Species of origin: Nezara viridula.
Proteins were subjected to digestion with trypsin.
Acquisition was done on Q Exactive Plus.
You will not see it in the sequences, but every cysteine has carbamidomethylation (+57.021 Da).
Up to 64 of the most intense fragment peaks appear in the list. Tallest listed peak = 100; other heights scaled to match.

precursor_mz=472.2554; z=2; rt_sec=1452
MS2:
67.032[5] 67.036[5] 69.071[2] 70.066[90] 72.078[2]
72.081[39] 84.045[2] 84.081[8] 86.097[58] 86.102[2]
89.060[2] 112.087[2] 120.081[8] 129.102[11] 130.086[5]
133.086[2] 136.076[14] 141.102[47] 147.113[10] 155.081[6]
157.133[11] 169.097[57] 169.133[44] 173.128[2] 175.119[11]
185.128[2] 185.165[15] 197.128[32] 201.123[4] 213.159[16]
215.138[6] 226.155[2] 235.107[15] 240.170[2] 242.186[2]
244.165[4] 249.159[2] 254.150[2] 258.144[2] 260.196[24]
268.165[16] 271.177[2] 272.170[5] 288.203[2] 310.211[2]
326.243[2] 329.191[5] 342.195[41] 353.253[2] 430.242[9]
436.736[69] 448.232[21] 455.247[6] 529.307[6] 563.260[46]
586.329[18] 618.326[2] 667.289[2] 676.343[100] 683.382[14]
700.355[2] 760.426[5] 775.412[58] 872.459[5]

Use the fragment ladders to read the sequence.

Given a precursor m/z of 472.2554 and a charge of 2+, the neutral mass equals 942.496 Da.

We read the y series from the C-terminus, starting from water plus a proton (19.018):
y1 175.119: +156.101 = R
y2 288.203: +113.084 = L/I
y3 448.232: +160.029 = C(+57.02)
y4 563.260: +115.028 = D
y5 676.343: +113.083 = L/I
y6 775.412: +99.069 = V
y7 872.459: +97.047 = P
Between the last y ion and the whole peptide (MH+): 71.04 = A

Stepping through the b ions from the N-terminus, beginning from a proton (1.007):
b2 169.097: +168.090 = a gap (could be A + P, in either order)
b3 268.165: +99.068 = V

The assignment is APVIDCIR, and calculation gives its mass as 942.496 Da. The mass differences alone cannot distinguish L from I.

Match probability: 99%
Peak annotations:
| m/z | ion |
|---|---|
| 70.066 | imm. P |
| 72.081 | imm. V |
| 86.097 | imm. L/I |
| 112.087 | imm. R-NH3 |
| 141.102 | a(2) |
| 169.097 | b(2) |
| 169.133 | int. PV-CO |
| 175.119 | y(1) |
| 185.165 | int. VI-CO |
| 197.128 | int. PV |
| 213.159 | int. VI |
| 240.170 | a(3) |
| 268.165 | b(3) |
| 271.177 | y(2)-NH3 |
| 288.203 | y(2) |
| 310.211 | int. PVI |
| 436.736 | y(7)²⁺ |
| 448.232 | y(3) |
| 563.260 | y(4) |
| 676.343 | y(5) |
| 775.412 | y(6) |
| 872.459 | y(7) |
Looks chimeric with: DFPGVTPGR, 2+, precursor 473.24. Ions: y(3) 329.191, y(4) 430.242, y(5) 529.307, y(6) 586.329, y(7) 683.382